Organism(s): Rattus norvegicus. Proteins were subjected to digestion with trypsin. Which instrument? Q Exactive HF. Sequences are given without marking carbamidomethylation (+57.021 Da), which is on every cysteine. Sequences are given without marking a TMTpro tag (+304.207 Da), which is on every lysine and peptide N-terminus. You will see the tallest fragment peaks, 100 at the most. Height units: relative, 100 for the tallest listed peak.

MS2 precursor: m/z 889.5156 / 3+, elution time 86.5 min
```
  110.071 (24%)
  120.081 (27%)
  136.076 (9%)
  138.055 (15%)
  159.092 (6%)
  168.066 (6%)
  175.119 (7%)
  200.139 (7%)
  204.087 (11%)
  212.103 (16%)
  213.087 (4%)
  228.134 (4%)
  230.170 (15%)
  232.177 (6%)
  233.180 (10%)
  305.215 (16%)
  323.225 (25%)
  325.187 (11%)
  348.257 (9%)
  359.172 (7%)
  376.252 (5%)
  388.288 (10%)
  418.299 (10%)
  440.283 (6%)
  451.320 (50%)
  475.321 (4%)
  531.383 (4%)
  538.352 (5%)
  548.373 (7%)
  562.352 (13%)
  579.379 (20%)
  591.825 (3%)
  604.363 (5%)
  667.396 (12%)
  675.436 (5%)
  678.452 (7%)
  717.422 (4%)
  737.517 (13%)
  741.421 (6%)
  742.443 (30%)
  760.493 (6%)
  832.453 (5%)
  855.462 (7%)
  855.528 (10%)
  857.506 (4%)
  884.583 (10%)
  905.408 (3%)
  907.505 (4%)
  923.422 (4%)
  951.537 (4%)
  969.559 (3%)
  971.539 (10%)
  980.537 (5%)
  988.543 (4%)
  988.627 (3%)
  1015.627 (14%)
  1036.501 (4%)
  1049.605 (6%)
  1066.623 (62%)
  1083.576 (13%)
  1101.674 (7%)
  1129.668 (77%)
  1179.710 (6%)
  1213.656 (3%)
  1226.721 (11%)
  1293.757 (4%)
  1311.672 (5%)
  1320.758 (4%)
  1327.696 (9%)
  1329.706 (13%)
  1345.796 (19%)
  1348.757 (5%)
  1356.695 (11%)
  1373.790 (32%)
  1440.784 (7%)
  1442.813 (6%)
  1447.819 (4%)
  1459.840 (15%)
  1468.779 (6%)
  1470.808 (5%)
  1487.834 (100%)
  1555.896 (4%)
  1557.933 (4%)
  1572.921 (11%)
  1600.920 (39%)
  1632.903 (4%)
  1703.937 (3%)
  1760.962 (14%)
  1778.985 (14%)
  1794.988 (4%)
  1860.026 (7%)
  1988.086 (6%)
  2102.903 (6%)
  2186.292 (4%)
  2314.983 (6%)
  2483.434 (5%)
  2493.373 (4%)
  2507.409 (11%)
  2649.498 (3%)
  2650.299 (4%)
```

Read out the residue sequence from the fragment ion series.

In neutral form, the 3+ precursor at m/z 889.5156 has a mass of 2665.525 Da.

The y-ion series, read from the C-terminus, with a start of 19.018 (water plus a proton):
y1 451.320: +432.302 = K(+304.21)
y2 579.379: +128.059 = Q
y3 742.443: +163.064 = Y
y4 855.528: +113.085 = L/I
y6 1066.623: +211.095 = possibly N + P (order not shown)
y7 1179.710: +113.087 = L/I
y8 1293.757: +114.047 = N
Between the last y ion and the whole peptide (MH+): 1372.78 = unidentified residues

From a start of one proton (1.007), the b ions read from the N-terminal end:
b1 737.517: +736.510 = K(+304.21) with the terminal +304.21
b2 884.583: +147.066 = F
b3 1015.627: +131.044 = M
b4 1129.668: +114.041 = N
b5 1226.721: +97.053 = P
b6 1373.790: +147.069 = F
b7 1487.834: +114.044 = N
b8 1600.920: +113.086 = L/I

From these steps alone: KFMNPFNL(211.095 Da)LYQK. Any L could be I.

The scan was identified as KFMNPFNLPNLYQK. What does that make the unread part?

211.095: PN, 211.096 by calculation
Its calculated mass is 2665.524 Da, and the precursor gives 2665.525.

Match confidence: firm
Fragment matches:
1487.834	b7
1129.668	b4
1066.623	y6
451.320	y1
1600.920	b8
1373.790	b6
742.443	y3
120.081	immonium F
579.379	y2
1345.796	a6
305.215	tag ion
212.103	int. NP
1459.840	a7
1015.627	b3
737.517	b1
562.352	y2-NH3
1572.921	a8
1226.721	b5
325.187	int. NLP
855.528	y4
884.583	b2
136.076	immonium Y
200.139	int. NL-CO
359.172	int. NPF
1101.674	a4
1049.605	y6-NH3
1179.710	y7
1470.808	b7-NH3
228.134	int. NL
1794.988	b10-NH3
1293.757	y8